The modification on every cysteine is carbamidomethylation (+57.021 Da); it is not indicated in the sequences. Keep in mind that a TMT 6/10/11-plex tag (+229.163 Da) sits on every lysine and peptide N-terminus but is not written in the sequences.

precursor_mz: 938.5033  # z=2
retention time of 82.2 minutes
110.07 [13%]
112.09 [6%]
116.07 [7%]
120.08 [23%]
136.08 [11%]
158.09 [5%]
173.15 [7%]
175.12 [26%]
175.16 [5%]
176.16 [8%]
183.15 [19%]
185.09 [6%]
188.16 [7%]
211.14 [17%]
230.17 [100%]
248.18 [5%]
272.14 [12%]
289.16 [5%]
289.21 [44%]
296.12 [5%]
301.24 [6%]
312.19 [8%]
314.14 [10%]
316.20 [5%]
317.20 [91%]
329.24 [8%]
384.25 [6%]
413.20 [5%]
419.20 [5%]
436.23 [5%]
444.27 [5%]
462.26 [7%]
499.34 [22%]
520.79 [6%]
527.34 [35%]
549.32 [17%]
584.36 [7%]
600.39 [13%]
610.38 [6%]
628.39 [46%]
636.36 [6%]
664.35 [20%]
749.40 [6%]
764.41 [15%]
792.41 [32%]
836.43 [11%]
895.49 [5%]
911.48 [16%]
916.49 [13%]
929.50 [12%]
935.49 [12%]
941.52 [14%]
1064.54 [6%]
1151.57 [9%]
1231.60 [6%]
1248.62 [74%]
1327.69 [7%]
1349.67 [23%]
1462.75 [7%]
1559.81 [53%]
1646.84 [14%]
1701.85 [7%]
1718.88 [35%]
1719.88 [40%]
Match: SPLTPSEVSAELFNR (almost certain, 99%)
Elemental formula: C80[13C]4H135N20[15N]O27
Precursor error: -1.1 ppm
Share of listed intensity explained: 71%
Observed mass: 1874.992 Da
Order not shown by the fragments: A10-E11
Peak labels: 112.09 immonium R-NH3, 120.08 immonium F, 158.09 y1-NH3, 175.12 y1, 183.15 int. PL-CO, 185.09 int. PS, 211.14 int. PL, 230.17 whole tag, 272.14 y2-NH3, 289.16 y2, 289.21 a1, 296.12 int. PSE-H2O, 312.19 int. PLT, 314.14 int. PSE, 317.20 b1, 413.20 int. PSEV, 419.20 y3-NH3, 436.23 y3, 499.34 a3, 527.34 b3, 549.32 y4, 600.39 a4, 610.38 b4-H2O, 628.39 b4, 749.40 y6, 836.43 y7, 929.50 precursor-H2O++, 935.49 y8, 941.52 b7, 1064.54 y9, 1151.57 y10, 1231.60 y11-NH3, 1248.62 y11, 1327.69 b11, 1349.67 y12, 1462.75 y13, 1559.81 y14

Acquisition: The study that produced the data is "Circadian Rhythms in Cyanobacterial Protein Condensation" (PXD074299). Species sampled: Synechococcus elongatus PCC 7942 = FACHB-805. The study asks how the circadian clock controls glycogen metabolism in the cyanobacterium Synechococcus elongatus PCC 7942, focusing on rhythmic condensation of glycogen synthase GlgA. Cells collected at dawn and dusk were separated into insoluble pellet and soluble supernatant fractions, and their proteomes were compared by TMT-labelled quantitative proteomics. Proteolysis: trypsin. Mass spectrometer: Orbitrap Fusion Lumos. Fragmentation method: HCD.